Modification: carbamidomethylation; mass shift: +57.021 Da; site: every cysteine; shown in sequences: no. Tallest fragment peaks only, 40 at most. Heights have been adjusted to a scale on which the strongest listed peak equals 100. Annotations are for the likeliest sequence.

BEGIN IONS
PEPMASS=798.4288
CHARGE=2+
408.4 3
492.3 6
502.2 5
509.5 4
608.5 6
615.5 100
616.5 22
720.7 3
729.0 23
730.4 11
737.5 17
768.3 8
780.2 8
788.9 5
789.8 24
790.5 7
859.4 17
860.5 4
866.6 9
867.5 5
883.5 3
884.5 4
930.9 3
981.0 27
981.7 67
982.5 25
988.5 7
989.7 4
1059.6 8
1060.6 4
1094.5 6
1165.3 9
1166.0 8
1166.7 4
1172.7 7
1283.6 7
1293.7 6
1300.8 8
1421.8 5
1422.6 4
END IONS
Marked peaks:
y4 502.2
y5 +L 615.5
y6 +D 730.4
y7 +E 859.4
y8 +E 988.5
y9 +A 1059.6
y10 +L 1172.7
y11 +Q 1300.8
y12++ +R 729.0
b5 608.5
b6 +E 737.5
b7 +E 866.6
b8 +D 981.7
b9 +L 1094.5
b11 +AQ 1293.7
b12 +Q 1421.8
y11-NH3 1283.6
a4 509.5
precursor-H2O++ 789.8
y5 iso1 616.5
y7 iso1 860.5
b7 iso1 867.5
b8 iso1 982.5
y9 iso1 1060.6
Call: (+26)-LRQLAEEDLAQQR
ID confidence: probable, 85%
Not ruled out: something else (outside chance, 15%)
Modifications: an acetaldehyde adduct on the N-terminus | Theoretical neutral mass: 1594.8427 Da | Precursor error: +0.2 ppm | Share of listed intensity explained: 79% | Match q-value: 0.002 | Source protein: Plectin (PLEC, Q15149) | Location: 2430-2442 | Measured neutral mass: 1594.843 Da

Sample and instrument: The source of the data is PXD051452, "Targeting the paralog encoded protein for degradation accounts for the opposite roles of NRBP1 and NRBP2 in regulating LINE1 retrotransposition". The biological source of the sample is Homo sapiens. Recorded for this sample: strain: MCF-7; material: cells; extract: immunoprecipitate, in-gel trypsin digest. The peptides result from digestion with trypsin. Fragment m/z values are accurate only to about 0.5.